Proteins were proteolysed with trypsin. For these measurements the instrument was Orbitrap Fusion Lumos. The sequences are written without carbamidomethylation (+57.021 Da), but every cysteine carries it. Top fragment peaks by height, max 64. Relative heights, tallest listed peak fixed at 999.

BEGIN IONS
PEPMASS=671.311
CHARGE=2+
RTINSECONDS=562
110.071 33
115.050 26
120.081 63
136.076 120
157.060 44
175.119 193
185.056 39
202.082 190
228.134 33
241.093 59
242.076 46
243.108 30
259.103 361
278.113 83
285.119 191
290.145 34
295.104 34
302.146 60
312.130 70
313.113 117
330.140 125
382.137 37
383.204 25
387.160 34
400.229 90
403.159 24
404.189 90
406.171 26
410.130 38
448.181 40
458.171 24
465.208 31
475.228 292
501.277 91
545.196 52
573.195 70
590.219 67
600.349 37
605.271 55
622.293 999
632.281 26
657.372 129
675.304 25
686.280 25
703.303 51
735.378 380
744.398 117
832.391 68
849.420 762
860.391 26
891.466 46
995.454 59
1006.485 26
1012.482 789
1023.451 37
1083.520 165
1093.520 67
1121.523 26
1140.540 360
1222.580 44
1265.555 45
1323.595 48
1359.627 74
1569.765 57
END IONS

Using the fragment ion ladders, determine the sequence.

Precursor (2+) at m/z 671.311: neutral mass 1340.607 Da.

y series from the C-terminal end, starting value H2O + H+ (19.018):
y1 175.119: +156.101 = R
y2 290.145: +115.026 = D
y3 404.189: +114.044 = N
y4 475.228: +71.039 = A
y5 622.293: +147.065 = F
y6 735.378: +113.085 = L/I
y7 849.420: +114.042 = N
y8 1012.482: +163.062 = Y
y9 1083.520: +71.038 = A
y10 1140.540: +57.020 = G
Difference between MH+ and the last y ion: 201.07 = a gap that could be N + S

Take a proton (1.007) as the start and read the b series from the N-terminus:
b2 202.082: +201.075 = a gap that could be N + S
b3 259.103: +57.021 = G
b4 330.140: +71.037 = A

Result: {201.075}GAYNLFANDR, incomplete where a mass is shown. L = Leu or Ile.

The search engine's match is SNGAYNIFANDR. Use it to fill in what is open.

SN accounts for the 201.075 gap (calc. 201.075).
The peptide's calculated mass is 1340.611 Da.

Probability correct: 99%
Peak annotations: immonium F (120.081) | immonium Y (136.076) | y1+ (175.119) | b2-NH3+ (185.056) | b2+ (202.082) | internal NI (228.134) | b3-H2O+ (241.093) | b3-NH3+ (242.076) | internal NGA (243.108) | b3+ (259.103) | internal YN (278.113) | y2+ (290.145) | a4+ (302.146) | b4-H2O+ (312.130) | b4-NH3+ (313.113) | b4+ (330.140) | y3-NH3+ (387.160) | y3+ (404.189) | internal NGAY (406.171) | internal FAND (448.181) | y4+ (475.228) | b6-NH3+ (590.219) | y5-NH3+ (605.271) | y5+ (622.293) | b7-NH3+ (703.303) | y6+ (735.378) | y7-NH3+ (832.391) | y7+ (849.420) | y8-NH3+ (995.454) | y8+ (1012.482) | y9+ (1083.520) | y10+ (1140.540)